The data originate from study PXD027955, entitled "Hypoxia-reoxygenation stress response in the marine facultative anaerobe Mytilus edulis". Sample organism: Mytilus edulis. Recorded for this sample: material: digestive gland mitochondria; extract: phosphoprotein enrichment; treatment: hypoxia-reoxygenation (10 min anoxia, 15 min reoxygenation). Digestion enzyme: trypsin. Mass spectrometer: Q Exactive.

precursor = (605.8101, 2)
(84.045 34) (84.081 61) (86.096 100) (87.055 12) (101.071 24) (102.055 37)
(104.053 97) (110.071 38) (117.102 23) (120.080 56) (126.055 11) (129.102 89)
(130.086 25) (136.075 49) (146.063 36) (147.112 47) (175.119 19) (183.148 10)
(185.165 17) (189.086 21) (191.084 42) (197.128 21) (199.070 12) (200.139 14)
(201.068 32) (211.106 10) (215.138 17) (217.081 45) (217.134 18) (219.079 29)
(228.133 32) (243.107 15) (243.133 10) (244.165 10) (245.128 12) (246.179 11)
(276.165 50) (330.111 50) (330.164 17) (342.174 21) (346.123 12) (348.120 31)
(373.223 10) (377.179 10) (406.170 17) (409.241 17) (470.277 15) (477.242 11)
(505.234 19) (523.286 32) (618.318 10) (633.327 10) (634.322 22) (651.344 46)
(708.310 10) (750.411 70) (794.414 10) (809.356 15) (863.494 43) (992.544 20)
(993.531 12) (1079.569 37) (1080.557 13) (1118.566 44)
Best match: MSELVQNYVK, confident
Bond coverage: 9 of 9 | Observed mass: 1209.606 Da
Assignments:
(84.045 34)(imm E-H2O) (84.081 61)(imm K-NH3) (86.096 100)(imm L/I) (87.055 12)(imm N) (101.071 24)(imm Q) (102.055 37)(imm E)
(104.053 97)(imm M) (110.071 38)(?) (117.102 23)(?) (120.080 56)(?) (126.055 11)(?) (129.102 89)(y_1-H2O)
(130.086 25)(y_1-NH3) (136.075 49)(imm Y) (146.063 36)(?) (147.112 47)(y_1) (175.119 19)(?) (183.148 10)(?)
(185.165 17)(?) (189.086 21)(internal-SE-CO) (191.084 42)(a_2) (197.128 21)(?) (199.070 12)(internal-SE-H2O) (200.139 14)(internal-VQ-CO)
(201.068 32)(b_2-H2O) (211.106 10)(?) (215.138 17)(internal-EL-CO) (217.081 45)(internal-SE) (217.134 18)(?) (219.079 29)(b_2)
(228.133 32)(internal-VQ) (243.107 15)(internal-QN) (243.133 10)(internal-EL) (244.165 10)(?) (245.128 12)(?) (246.179 11)(y_2)
(276.165 50)(?) (330.111 50)(b_3-H2O) (330.164 17)(internal-SEL) (342.174 21)(internal-VQN) (346.123 12)(?) (348.120 31)(b_3)
(373.223 10)(?) (377.179 10)(internal-NYV) (406.170 17)(internal-QNY) (409.241 17)(y_3) (470.277 15)(?) (477.242 11)(?)
(505.234 19)(?) (523.286 32)(y_4) (618.318 10)(?) (633.327 10)(?) (634.322 22)(y_5-NH3) (651.344 46)(y_5)
(708.310 10)(?) (750.411 70)(y_6) (794.414 10)(?) (809.356 15)(?) (863.494 43)(y_7) (992.544 20)(y_8)
(993.531 12)(?) (1079.569 37)(y_9) (1080.557 13)(?) (1118.566 44)(?)